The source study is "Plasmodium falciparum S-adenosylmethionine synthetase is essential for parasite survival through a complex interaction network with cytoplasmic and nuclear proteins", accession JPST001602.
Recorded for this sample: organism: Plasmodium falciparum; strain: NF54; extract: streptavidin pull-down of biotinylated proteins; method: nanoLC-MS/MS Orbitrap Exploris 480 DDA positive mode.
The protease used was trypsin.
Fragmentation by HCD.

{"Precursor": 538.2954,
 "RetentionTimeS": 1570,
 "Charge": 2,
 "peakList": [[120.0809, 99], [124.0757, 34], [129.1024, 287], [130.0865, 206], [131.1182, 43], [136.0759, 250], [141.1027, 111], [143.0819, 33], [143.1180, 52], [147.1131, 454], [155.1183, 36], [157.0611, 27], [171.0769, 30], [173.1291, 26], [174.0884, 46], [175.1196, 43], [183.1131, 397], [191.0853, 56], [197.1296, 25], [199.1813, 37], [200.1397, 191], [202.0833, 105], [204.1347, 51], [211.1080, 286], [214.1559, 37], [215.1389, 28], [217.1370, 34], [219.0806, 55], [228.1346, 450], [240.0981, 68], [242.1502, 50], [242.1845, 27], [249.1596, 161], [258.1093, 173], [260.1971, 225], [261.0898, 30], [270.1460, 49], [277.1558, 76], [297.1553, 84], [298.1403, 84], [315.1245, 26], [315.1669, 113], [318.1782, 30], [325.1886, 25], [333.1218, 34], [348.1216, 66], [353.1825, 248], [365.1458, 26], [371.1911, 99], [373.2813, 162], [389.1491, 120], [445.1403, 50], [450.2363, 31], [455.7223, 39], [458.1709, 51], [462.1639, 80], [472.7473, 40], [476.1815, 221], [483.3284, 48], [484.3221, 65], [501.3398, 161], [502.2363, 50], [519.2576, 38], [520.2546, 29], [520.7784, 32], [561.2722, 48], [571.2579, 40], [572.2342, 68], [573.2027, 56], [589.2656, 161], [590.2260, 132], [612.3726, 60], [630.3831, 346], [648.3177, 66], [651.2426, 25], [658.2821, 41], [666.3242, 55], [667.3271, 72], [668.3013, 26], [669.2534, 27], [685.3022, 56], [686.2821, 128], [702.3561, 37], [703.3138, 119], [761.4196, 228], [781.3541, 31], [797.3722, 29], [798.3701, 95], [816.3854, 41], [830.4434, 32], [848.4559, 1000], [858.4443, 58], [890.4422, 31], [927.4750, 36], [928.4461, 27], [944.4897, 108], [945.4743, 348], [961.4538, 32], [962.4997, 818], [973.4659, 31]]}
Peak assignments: y1 (147.11); y2 (260.20); y3 (373.28); y4 (501.34); y5 (630.38); y6 (761.42); y7 (848.46); y8 (962.50); b2 (228.13); b3 (315.17); b6 (703.31); b7 (816.39); y1-18 (129.10); y1-17 (130.09); y2-18 (242.18); y4-18 (483.33); y5-18 (612.37); y7-18 (830.44); y8-18 (944.49); y8-17 (945.47); y8-18(2+) (472.75); b2-17 (211.11); b3-18 (297.16); b3-17 (298.14); b6-18 (685.30); b6-17 (686.28); a2 (200.14); internal-NS-28 (174.09); internal-SM-28 (191.09); internal-NS (202.08); internal-QI-28 (214.16); internal-SM (219.08); internal-EQ-18 (240.10); internal-QI (242.15); internal-EQ (258.11); internal-ME (261.09); internal-NSM (333.12); internal-SME (348.12); internal-EQI-18 (353.18); internal-EQI (371.19); internal-MEQ (389.15); internal-NSME (462.16); internal-SMEQ (476.18); internal-MEQI (502.24)
Assignment: INSMEQIIK
Confidence: secure
Modified residues: none
Formula: C46H82N12O15S
Theoretical neutral mass: 1074.5743 Da
Intensity explained: 70%
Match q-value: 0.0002
Measured neutral mass: 1074.576 Da
Residues the ladder does not order: none